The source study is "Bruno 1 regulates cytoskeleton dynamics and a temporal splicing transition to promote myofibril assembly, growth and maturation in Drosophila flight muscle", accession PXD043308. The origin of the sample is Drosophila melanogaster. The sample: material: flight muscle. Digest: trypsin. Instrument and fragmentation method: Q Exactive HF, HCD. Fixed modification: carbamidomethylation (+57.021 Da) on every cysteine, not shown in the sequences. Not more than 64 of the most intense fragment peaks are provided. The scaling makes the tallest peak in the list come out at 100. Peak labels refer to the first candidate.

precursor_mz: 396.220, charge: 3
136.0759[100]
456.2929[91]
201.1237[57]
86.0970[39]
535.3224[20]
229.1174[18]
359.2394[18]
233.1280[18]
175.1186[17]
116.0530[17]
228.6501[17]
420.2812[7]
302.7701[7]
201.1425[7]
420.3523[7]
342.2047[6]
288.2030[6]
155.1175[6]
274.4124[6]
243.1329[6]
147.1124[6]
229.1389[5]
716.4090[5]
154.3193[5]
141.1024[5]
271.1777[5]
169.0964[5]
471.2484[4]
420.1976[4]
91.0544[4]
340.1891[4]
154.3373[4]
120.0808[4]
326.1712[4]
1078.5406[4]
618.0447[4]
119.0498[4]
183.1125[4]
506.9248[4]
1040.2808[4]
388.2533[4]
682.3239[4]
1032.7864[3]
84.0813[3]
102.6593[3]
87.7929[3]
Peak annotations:
y1 +R 175.1186
y2 +L 288.2030
y3 +A 359.2394
y4 +P 456.2929
y4(2+) 228.6501
y6 +PY 716.4090
b2 +DL 229.1174
b3 +L 342.2047
b4 +E 471.2484
y2-NH3 271.1777
a2 201.1237
PA-CO internal 141.1024
PA internal 169.0964
LE internal 243.1329
LEP internal 340.1891
imm L/I 86.0970
imm Y 136.0759
Hits:
  DLLEPYPALR	99%
Bond coverage: 7 of 9; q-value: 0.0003; Protein match: Glutathione S-transferase S1 (GstS1, P41043); Position in protein: 216-225; Protein's organism: Drosophila melanogaster